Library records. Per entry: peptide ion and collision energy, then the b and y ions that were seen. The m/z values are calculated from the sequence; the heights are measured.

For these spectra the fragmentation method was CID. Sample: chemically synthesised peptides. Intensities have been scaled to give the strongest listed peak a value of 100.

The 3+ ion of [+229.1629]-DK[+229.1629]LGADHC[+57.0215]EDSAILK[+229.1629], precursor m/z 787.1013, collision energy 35
345.197|10 (b1+)
351.731|1 (b2++)
376.276|25 (y1+)
408.273|2 (b3++)
436.784|3 (b4++)
472.302|6 (b5++)
489.360|38 (y2+)
502.795|1 (y7++)
529.816|100 (b6++)
598.345|23 (b7++)
602.444|22 (y3+)
651.340|13 (y9++)
673.481|17 (y4+)
678.361|9 (b8++)
702.455|3 (b2+)
708.853|3 (y10++)
742.882|31 (b9++)
744.372|6 (y11++)
760.513|47 (y5+)
772.882|6 (y12++)
800.396|55 (b10++)
815.539|5 (b3+)
829.424|6 (y13++)
843.911|7 (b11++)
872.561|3 (b4+)
875.540|14 (y6+)
879.430|35 (b12++)
935.972|38 (b13++)
943.598|6 (b5+)
992.514|15 (b14++)
1004.583|14 (y7+)
1008.053|16 (y14++)
1058.625|23 (b6+)
1164.613|9 (y8+)
1195.684|4 (b7+)
1301.672|26 (y9+)
1416.699|10 (y10+)

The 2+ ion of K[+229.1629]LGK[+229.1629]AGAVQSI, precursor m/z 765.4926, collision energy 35
471.349|11 (b2+)
478.836|15 (b5++)
507.347|16 (b6++)
528.371|19 (b3+)
542.866|74 (b7++)
592.400|100 (b8++)
645.357|5 (y7+)
656.429|66 (b9++)
699.945|59 (b10++)
885.629|6 (b4+)
956.666|6 (b5+)
1002.615|2 (y8+)
1013.687|1 (b6+)
1059.636|18 (y9+)
1084.724|9 (b7+)
1172.720|1 (y10+)
1183.793|10 (b8+)

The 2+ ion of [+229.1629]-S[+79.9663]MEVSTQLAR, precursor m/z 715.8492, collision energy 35
246.156|4 (y2+)
359.240|9 (y3+)
387.727|2 (y7++)
397.169|19 (b1+)
487.299|13 (y4+)
517.769|5 (y9++)
528.209|21 (b2+)
588.346|28 (y5+)
657.252|100 (b3+)
756.320|22 (b4+)
774.447|34 (y7+)
843.352|6 (b5+)
903.489|13 (y8+)
944.400|2 (b6+)
1034.530|34 (y9+)
1072.458|8 (b7+)
1185.542|7 (b8+)
1256.579|14 (b9+)

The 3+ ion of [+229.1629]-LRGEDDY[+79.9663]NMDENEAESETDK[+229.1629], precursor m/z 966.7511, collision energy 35
278.692|1 (b3++)
343.254|5 (b1+)
376.276|48 (y1+)
400.727|6 (b5++)
404.716|1 (y5++)
458.240|5 (b6++)
469.237|1 (y6++)
491.303|18 (y2+)
499.355|7 (b2+)
504.756|4 (y7++)
556.377|5 (b3+)
569.277|4 (y8++)
579.755|8 (b7++)
592.350|34 (y3+)
626.299|2 (y9++)
636.777|9 (b8++)
685.419|13 (b4+)
690.820|6 (y10++)
702.297|30 (b9++)
721.393|22 (y4+)
748.333|18 (y11++)
759.810|41 (b10++)
800.446|42 (b5+)
808.425|61 (y5+)
813.854|13 (y12++)
824.332|21 (b11++)
870.875|13 (y13++)
881.353|26 (b12++)
915.473|20 (b6+)
937.468|59 (y6+)
945.874|100 (b13++)
981.393|7 (b14++)
992.390|6 (y14++)
1008.505|33 (y7+)
1045.914|27 (b15++)
1049.904|6 (y15++)
1089.430|8 (b16++)
1107.417|7 (y16++)
1137.547|21 (y8+)
1153.952|18 (b17++)
1158.503|6 (b7+)
1171.938|7 (y17++)
1200.449|3 (y18++)
1204.475|3 (b18++)
1251.590|14 (y9+)
1261.989|31 (b19++)
1278.500|5 (y19++)
1380.633|13 (y10+)
1403.586|5 (b9+)
1495.660|3 (y11+)
1518.613|2 (b10+)

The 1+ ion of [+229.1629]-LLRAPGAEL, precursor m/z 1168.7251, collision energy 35
343.254|5 (b1+)
456.338|9 (b2+)
486.256|2 (y5+)
557.293|2 (y6+)
612.439|30 (b3+)
683.477|15 (b4+)
713.394|4 (y7+)
826.478|3 (y8+)
837.551|4 (b6+)
908.588|12 (b7+)
1037.630|100 (b8+)

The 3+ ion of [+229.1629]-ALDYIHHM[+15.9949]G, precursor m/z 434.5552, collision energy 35
223.075|11 (y2+)
249.100|20 (y4++)
305.642|11 (y5++)
360.134|20 (y3+)
387.174|94 (y6++)
471.766|20 (b6++)
497.193|69 (y4+)
529.318|100 (b3+)
540.295|60 (b7++)
610.277|11 (y5+)
692.382|57 (b4+)
805.466|14 (b5+)
942.525|9 (b6+)

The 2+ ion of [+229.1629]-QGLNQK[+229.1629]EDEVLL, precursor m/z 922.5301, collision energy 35
358.229|4 (b1+)
415.250|2 (b2+)
528.334|3 (b3+)
564.351|4 (b6++)
628.872|11 (b7++)
642.377|4 (b4+)
686.385|100 (b8++)
750.907|83 (b9++)
770.436|4 (b5+)
800.441|64 (b10++)
856.983|57 (b11++)
1074.624|3 (y7+)
1127.694|1 (b6+)
1202.683|1 (y8+)
1316.726|3 (y9+)
1371.763|1 (b8+)
1486.831|4 (y11+)
1500.806|1 (b9+)

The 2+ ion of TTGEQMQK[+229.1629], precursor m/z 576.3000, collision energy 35
203.103|8 (b2+)
260.124|3 (b3+)
376.276|100 (y1+)
382.220|14 (y4++)
389.167|10 (b4+)
446.742|10 (y5++)
475.252|42 (y6++)
504.334|91 (y2+)
517.225|27 (b5+)
525.776|14 (y7++)
635.375|72 (y3+)
648.266|17 (b6+)
763.433|34 (y4+)
776.324|21 (b7+)
892.476|5 (y5+)
949.497|21 (y6+)

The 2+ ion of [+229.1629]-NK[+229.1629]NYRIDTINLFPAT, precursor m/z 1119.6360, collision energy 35
681.898|20 (b7++)
732.422|2 (b8++)
775.435|1 (y7+)
788.964|5 (b9++)
815.514|2 (b3+)
845.986|35 (b10++)
876.483|2 (y8+)
902.528|50 (b11++)
948.033|2 (y14++)
976.062|100 (b12++)
978.577|2 (b4+)
1024.588|9 (b13++)
1060.107|24 (b14++)
1247.762|1 (b6+)
1362.789|10 (b7+)
1463.837|1 (b8+)
1576.921|2 (b9+)
1690.964|1 (b10+)
1804.048|3 (b11+)
1951.117|5 (b12+)